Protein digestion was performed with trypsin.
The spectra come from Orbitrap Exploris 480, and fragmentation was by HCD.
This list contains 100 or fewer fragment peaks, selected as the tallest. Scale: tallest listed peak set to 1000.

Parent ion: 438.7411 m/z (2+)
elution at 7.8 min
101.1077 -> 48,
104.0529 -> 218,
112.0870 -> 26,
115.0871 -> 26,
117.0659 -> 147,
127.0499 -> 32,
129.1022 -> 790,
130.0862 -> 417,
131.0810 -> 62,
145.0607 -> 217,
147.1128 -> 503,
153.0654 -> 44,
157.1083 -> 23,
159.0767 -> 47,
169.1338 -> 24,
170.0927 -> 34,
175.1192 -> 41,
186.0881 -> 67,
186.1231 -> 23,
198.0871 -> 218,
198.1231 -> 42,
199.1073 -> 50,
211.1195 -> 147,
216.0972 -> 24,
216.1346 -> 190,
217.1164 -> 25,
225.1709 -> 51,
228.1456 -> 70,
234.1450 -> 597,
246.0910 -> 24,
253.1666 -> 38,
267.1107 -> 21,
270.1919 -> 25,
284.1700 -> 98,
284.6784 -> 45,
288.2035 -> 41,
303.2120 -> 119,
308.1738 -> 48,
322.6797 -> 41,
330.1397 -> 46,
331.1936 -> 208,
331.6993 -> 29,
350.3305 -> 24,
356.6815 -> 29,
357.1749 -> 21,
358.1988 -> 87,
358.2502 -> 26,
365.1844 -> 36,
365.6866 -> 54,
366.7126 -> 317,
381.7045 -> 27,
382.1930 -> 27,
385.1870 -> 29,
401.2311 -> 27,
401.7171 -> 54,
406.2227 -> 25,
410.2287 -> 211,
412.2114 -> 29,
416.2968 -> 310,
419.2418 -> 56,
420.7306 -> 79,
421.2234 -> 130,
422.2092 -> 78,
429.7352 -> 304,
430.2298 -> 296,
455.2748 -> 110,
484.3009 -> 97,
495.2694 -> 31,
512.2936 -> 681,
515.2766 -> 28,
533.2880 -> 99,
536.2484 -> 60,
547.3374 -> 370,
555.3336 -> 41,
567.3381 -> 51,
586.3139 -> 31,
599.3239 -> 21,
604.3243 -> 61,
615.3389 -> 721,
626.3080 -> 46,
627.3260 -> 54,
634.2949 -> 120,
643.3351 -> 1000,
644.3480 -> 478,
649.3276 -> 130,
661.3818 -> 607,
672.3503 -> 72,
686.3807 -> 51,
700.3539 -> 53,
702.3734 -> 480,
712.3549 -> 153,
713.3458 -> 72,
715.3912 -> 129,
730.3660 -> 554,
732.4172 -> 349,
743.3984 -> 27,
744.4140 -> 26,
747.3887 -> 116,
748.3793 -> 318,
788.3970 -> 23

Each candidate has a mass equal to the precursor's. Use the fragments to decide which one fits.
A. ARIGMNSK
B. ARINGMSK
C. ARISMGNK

The peptide is ARINGMSK (B). A count of matched b and y ions gives 8 for A, 12 for B and 6 for C.

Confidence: 0.99
Fragment ions: {"K immonium": 101.1077, "M immonium": 104.0529, "R-NH3 immonium": 112.0870, "y1-H2O+": 129.1022, "y1-NH3+": 130.0862, "y1+": 147.1128, "b2-NH3+": 211.1195, "y2-H2O+": 216.1346, "y2-NH3+": 217.1164, "b2+": 228.1456, "y2+": 234.1450, "int(RI)": 270.1919, "b7-H2O++": 356.6815, "b7-NH3++": 357.1749, "y3+": 365.1844, "b7++": 365.6866, "y4+": 422.2092, "precursor-H2O++": 429.7352, "precursor-NH3++": 430.2298, "b4+": 455.2748, "a5+": 484.3009, "b5-NH3+": 495.2694, "b5+": 512.2936, "y5+": 536.2484, "a6+": 615.3389, "b6-NH3+": 626.3080, "b6+": 643.3351, "y6+": 649.3276, "a7+": 702.3734, "b7-H2O+": 712.3549, "b7-NH3+": 713.3458, "b7+": 730.3660}